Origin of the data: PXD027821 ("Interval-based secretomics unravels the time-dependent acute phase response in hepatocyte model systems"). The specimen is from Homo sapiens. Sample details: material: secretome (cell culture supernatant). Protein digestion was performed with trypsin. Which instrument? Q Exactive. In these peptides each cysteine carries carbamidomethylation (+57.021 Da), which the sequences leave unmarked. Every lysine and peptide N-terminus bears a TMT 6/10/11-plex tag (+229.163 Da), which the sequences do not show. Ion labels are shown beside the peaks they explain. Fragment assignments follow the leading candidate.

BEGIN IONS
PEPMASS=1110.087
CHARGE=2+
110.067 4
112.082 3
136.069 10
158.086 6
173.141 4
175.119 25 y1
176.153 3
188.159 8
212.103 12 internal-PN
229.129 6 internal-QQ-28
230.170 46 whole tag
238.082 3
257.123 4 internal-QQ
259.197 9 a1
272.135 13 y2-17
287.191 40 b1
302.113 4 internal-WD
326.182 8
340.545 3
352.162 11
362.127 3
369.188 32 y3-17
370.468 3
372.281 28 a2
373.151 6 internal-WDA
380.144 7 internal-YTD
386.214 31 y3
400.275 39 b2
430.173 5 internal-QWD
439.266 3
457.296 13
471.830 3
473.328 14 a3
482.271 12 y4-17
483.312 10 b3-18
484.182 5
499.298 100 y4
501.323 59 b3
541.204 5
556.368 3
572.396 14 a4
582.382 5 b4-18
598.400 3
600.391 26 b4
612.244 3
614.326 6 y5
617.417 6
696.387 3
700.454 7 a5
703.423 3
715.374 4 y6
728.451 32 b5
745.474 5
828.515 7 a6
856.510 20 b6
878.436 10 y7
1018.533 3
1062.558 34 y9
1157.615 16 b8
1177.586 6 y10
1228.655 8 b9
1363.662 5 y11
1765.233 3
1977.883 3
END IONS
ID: GLTVQQWDALYTDLPNR
Match confidence: high, 99%
Competing matches: n/a
PTMs: only the fixed ones
Theoretical neutral mass: 2218.1585 Da
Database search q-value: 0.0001
Protein's organism: Homo sapiens
Neutral mass: 2218.159 Da